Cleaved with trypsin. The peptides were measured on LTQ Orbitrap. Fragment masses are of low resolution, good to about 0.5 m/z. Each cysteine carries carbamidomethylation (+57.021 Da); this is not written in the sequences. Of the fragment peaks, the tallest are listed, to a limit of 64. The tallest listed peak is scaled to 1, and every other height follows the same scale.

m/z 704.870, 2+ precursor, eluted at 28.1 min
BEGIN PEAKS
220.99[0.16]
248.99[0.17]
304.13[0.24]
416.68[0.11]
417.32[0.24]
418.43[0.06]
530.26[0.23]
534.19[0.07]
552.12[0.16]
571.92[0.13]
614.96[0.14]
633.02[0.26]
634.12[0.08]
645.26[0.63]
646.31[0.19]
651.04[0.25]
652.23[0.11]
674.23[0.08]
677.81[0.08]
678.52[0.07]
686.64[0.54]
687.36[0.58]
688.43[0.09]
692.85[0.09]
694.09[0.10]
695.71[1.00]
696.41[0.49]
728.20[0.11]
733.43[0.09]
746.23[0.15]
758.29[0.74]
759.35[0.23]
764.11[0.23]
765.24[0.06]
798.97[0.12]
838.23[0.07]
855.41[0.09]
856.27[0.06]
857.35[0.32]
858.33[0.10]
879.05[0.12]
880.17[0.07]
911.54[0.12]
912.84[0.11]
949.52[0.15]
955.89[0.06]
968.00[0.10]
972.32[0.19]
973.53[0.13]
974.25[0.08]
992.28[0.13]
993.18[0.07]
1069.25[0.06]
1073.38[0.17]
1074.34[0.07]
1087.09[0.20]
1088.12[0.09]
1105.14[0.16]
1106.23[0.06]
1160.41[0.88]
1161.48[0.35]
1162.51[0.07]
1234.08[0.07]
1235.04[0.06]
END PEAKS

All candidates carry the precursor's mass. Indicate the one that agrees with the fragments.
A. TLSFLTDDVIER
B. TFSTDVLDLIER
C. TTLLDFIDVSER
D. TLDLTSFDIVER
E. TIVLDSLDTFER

Candidate B. Matches (b and y ions) = 6 for A, 17 for B, 3 for C, 3 for D and 5 for E.

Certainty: 99%
Ions assigned:
- a2, 220.99
- b2, 248.99
- y2, 304.13
- y3, 417.32
- y3 M+1, 418.43
- y4, 530.26
- b5-H2O, 534.19
- b5, 552.12
- b6-H2O, 633.02
- b6-H2O M+1, 634.12
- y5, 645.26
- y5 M+1, 646.31
- b6, 651.04
- b6 M+1, 652.23
- precursor-H2O++, 695.71
- b7-H2O, 746.23
- y6, 758.29
- y6 M+1, 759.35
- b7, 764.11
- b7 M+1, 765.24
- y7, 857.35
- y7 M+1, 858.33
- y8, 972.32
- b9-H2O, 974.25
- b9, 992.28
- b9 M+1, 993.18
- y9, 1073.38
- y9 M+1, 1074.34
- y10, 1160.41
- y10 M+1, 1161.48